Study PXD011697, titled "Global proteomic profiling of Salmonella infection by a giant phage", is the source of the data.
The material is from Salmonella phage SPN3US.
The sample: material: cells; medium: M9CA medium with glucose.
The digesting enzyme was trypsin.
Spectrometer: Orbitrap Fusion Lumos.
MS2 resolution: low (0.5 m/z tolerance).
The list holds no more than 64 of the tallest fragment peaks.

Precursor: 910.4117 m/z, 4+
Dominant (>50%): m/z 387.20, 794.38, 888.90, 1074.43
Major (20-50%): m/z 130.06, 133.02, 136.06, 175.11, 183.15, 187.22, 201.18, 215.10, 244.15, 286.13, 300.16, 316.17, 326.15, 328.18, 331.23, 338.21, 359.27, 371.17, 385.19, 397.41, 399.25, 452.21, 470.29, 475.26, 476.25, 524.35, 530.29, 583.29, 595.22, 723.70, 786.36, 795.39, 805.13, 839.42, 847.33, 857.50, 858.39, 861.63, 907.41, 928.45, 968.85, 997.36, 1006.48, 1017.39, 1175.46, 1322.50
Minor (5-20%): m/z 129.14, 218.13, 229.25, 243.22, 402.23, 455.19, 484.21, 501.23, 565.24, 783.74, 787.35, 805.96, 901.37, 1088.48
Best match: TILM(+15.99)PTLAAEC(+57.02)SLDLGC(+57.02)PIDEFSAFC(+57.02)DAHPDR
P(correct): 99%
Mods: oxidation on M4, carbamidomethylation on C11, carbamidomethylation on C17 and carbamidomethylation on C26
Calculated monoisotopic mass: 3637.6197 Da
Precursor error: -0.6 ppm
Backbone bonds with an ion: 18 of 31
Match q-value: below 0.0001
Labelled peaks: 175.11 (y1) | 387.20 (y3) | 524.35 (y4) | 595.22 (y5) | 1017.39 (y8) | 1088.48 (y9) | 1175.46 (y10) | 1322.50 (y11) | 888.90 (y15(2+)) | 968.85 (y16(2+)) | 997.36 (y17(2+)) | 861.63 (y22(3+)) | 215.10 (b2) | 328.18 (b3) | 475.26 (b4) | 786.36 (b7) | 857.50 (b8) | 928.45 (b9) | 839.42 (b8-H2O) | 187.22 (a2) | 300.16 (a3)